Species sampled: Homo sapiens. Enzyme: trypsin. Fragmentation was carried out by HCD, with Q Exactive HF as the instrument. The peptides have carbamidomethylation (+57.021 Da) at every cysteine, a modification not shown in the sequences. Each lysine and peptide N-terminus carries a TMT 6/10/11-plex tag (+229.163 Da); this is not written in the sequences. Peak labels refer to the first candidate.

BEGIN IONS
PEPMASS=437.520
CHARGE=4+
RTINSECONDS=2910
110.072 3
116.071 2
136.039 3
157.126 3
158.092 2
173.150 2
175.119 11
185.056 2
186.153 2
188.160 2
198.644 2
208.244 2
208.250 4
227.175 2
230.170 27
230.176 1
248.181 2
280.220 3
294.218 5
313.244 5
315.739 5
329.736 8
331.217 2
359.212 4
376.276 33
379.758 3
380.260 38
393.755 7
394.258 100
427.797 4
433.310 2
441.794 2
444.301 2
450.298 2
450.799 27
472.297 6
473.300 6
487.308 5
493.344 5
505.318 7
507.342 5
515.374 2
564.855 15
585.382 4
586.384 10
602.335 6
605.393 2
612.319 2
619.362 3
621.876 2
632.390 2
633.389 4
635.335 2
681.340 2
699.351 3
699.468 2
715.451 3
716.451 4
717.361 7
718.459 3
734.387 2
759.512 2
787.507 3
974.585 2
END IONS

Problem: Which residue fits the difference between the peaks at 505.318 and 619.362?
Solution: The gap equals 114.044 and corresponds to asparagine (N), which has a residue mass of 114.043.

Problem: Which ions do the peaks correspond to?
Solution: y1 at 376.276 | y2 at 505.318 | y3 at 619.362 | y4 at 734.387 | b1++ at 294.218 | b2++ at 329.736 | b3 at 787.507 | b3++ at 394.258 | b4++ at 450.799 | b5++ at 507.342 | b6++ at 564.855 | b7++ at 621.876 | y2-H2O at 487.308 | y3-NH3 at 602.335 | y4-NH3 at 717.361 | b4-H2O++ at 441.794 | a3 at 759.512 | internal LL at 227.175 | cleaved tag at 230.170

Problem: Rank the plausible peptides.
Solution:
#1 KAELLDNEK - 99%

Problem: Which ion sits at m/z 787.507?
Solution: mz=787.507; ion=b3; description=the first 3 residues (KAE), charge 1+

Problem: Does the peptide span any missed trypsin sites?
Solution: The missed-cleavage count is 1, with no cut after K1.

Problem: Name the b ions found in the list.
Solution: b1, b2, b3, b4, b5, b6 and b7.